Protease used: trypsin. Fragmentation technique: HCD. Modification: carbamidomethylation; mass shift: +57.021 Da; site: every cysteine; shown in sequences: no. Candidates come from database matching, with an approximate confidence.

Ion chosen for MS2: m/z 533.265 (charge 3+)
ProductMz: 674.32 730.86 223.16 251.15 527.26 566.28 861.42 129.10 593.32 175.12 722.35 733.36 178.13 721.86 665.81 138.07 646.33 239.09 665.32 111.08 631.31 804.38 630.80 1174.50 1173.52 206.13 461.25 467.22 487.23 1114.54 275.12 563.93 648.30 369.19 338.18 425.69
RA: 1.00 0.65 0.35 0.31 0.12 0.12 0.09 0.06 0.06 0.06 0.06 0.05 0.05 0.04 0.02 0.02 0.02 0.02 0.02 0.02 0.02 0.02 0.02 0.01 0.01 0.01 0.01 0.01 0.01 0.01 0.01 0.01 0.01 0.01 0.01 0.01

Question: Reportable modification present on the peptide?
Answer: No modification to report.

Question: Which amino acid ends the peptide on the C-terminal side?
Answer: That is arginine (R).

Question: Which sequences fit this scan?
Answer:
#1 HLSENRGASSQQQR (confident)

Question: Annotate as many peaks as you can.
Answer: 175.12 = y1+ | 223.16 = a2+ | 251.15 = b2+ | 338.18 = b3+ | 369.19 = b6++ | 467.22 = b4+ | 527.26 = precursor-H2O+++ | 566.28 = y10++ | 630.80 = y11++ | 631.31 = y11++ M+1 | 646.33 = y5+ | 648.30 = b12++ | 665.32 = y12-H2O++ | 665.81 = y12-NH3++ | 674.32 = y12++ | 721.86 = y13-H2O++ | 722.35 = y13-NH3++ | 730.86 = y13++ | 733.36 = y6+ | 861.42 = y8+ | 1114.54 = y10-NH3+

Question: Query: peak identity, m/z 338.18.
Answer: At m/z 338.18: b3+, corresponding to the first 3 residues (HLS), charge 1+.

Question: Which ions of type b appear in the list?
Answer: b2, b3, b4, b6 and b12.

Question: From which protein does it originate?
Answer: Zinc finger protein 777 (ZNF777, Q9ULD5), residues 525 to 538.